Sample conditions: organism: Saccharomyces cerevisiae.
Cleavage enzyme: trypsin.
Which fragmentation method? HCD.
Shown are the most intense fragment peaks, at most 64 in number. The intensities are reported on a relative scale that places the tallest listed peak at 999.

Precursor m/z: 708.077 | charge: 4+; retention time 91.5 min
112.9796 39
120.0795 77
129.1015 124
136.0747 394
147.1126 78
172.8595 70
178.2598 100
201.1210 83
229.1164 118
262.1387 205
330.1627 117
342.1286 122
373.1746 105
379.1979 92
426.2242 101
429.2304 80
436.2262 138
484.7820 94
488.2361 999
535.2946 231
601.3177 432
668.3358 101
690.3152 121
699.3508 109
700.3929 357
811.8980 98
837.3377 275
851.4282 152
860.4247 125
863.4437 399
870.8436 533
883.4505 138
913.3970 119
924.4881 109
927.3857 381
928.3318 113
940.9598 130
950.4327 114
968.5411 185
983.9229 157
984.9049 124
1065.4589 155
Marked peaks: 147.1126 = y1, 262.1387 = y2, 488.2361 = y4, 601.3177 = y5, 700.3929 = y6, 863.4437 = y7, 373.1746 = b3, 837.3377 = b7, 870.8436 = b15²⁺, 927.3857 = b16²⁺, 983.9229 = b17²⁺, 1065.4589 = b18²⁺, 129.1015 = y1-H2O, 342.1286 = internal-PED, 120.0795 = F immonium, 136.0747 = Y immonium
Proposed sequence: DKEFSDDLDDDDSKDIIYVLPEDK (90%)
Mods: none | Explained intensity: 62% | Bond coverage: 10 of 23 | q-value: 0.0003 | Stretches of unproven order: D1-E3, F4-D7, L8-D15, P21-E22